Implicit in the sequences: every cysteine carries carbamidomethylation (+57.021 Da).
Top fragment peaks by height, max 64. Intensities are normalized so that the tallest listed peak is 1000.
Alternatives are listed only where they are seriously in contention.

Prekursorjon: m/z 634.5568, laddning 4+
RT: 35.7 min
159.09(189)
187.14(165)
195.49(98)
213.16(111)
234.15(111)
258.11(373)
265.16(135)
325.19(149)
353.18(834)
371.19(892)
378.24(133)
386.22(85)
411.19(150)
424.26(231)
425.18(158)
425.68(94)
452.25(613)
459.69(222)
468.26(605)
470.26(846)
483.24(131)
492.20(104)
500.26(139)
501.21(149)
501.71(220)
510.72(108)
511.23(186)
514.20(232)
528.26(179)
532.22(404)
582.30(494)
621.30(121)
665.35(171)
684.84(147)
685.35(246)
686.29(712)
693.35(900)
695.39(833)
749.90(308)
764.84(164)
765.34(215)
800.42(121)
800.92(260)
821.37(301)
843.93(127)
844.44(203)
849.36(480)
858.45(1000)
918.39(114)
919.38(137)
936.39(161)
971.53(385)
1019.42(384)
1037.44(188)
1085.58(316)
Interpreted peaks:
159.09 → Imm-W
234.15 → y_2
325.19 → int INP
425.18 → b_8^2+
459.69 → b_9-H2O^2+
468.26 → y_4
514.20 → b_5-H2O
532.22 → b_5
582.30 → y_5
684.84 → y_12-NH3^2+
686.29 → b_7
693.35 → y_12^2+
695.39 → y_6
749.90 → y_13^2+
800.42 → y_14^2+
843.93 → y_15^2+
849.36 → b_8
858.45 → y_7
918.39 → b_9-H2O
936.39 → b_9
971.53 → y_8
1019.42 → b_10-H2O
1037.44 → b_10
1085.58 → y_9
Best candidate: SGHSYPGYSTIGGWNLYINPHSK
Confidence in the match: 99%
Monoisotopic mass: 2534.1979 Da; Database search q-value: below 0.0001; Protein's organism: Ferrimicrobium acidiphilum; Peptide ends: one end was not made by the enzyme; Order not fixed by the main ion series: S1-Y5, P6-G7, G12-W14, P20-H21, S22-K23

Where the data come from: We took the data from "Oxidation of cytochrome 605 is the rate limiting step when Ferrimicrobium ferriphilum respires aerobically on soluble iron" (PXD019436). The specimen is from Ferrimicrobium acidiphilum DSM 19497. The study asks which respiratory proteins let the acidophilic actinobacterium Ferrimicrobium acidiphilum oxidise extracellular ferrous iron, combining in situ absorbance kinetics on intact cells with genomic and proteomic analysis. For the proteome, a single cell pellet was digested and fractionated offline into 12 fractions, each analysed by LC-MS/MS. Recorded for this sample: strain: DSM 19497; material: cells. The sample was digested using trypsin. For these measurements the instrument was Orbitrap Fusion and fragmentation was done by HCD.